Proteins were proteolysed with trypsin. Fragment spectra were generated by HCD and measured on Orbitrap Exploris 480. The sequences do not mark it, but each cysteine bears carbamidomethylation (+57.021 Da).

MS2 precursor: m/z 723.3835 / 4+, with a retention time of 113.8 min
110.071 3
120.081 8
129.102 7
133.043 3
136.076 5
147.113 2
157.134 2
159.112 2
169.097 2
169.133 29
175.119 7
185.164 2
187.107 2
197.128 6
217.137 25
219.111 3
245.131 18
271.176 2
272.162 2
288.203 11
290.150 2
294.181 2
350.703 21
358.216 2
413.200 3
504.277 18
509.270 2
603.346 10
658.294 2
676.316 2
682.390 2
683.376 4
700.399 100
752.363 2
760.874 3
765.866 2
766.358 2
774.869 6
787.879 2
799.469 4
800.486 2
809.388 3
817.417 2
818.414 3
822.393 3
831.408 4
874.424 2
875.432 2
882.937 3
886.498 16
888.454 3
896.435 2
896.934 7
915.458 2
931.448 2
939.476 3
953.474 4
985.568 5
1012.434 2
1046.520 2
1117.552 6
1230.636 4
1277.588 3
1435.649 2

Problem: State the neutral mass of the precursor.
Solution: It comes to 2889.505 Da, via (m/z − 1.00728) × 4.

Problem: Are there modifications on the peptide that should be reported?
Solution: No, none.

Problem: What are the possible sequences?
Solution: LMLGTCPTKEDKEAFAIVSVPVSEIR
Chance of being right: 99%
Other possibilities: none found

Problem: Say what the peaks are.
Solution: y1 (175.119); y2 (288.203); y4 (504.277); y5 (603.346); y6 (700.399); y6 2+ (350.703); y7 (799.469); y8 (886.498); y9 (985.568); b2 (245.131); b3 (358.216); b6 (676.316); b8 (874.424); b13 2+ (752.363); b14 2+ (787.879); b16 2+ (896.934); b17 2+ (953.474); b19 2+ (1046.520); y2-NH3 (271.176); y6-H2O (682.390); y6-NH3 (683.376); a2 (217.137); int. VS-CO (159.112); int. VS-H2O (169.097); int. VP-CO (169.133); int. VS (187.107); int. VP (197.128); int. AF (219.111); int. LGT (272.162); int. AFA (290.150); int. PVSE (413.200); immonium F (120.081); immonium C(cam) (133.043)

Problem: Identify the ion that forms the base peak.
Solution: The annotation at m/z 700.399 is y6, which stands for the last 6 residues (PVSEIR), charge 1+.